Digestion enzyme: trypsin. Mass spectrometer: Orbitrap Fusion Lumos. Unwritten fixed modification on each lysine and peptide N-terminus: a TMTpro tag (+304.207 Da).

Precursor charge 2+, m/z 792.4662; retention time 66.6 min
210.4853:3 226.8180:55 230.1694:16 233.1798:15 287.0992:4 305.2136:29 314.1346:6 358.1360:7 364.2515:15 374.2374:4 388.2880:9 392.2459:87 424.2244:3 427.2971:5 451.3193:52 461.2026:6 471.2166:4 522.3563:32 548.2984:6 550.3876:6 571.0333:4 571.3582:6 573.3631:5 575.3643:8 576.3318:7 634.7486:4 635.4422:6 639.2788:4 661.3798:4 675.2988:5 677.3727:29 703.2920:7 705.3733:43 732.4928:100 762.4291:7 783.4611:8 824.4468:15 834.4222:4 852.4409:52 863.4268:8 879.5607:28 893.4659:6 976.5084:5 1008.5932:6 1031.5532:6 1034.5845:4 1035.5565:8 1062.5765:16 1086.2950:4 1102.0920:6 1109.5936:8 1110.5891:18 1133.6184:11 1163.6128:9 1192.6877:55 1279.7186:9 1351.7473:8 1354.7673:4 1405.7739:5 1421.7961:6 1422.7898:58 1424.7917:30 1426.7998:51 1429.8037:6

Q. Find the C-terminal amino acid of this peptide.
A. Residue: lysine (K).

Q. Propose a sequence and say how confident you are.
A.
* SPSEFPLAK (confidence 99%)

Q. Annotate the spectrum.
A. whole tag = 305.2136, int(PSE) = 314.1346, a1 = 364.2515, b1 = 392.2459, y1 = 451.3193, int(PSEF) = 461.2026, y2 = 522.3563, b3 = 576.3318, y3 = 635.4422, b4 = 705.3733, y4 = 732.4928, prec-H2O++ = 783.4611, a5 = 824.4468, b5 = 852.4409, y5 = 879.5607, a7 = 1034.5845, b7 = 1062.5765, b8 = 1133.6184, y8 = 1192.6877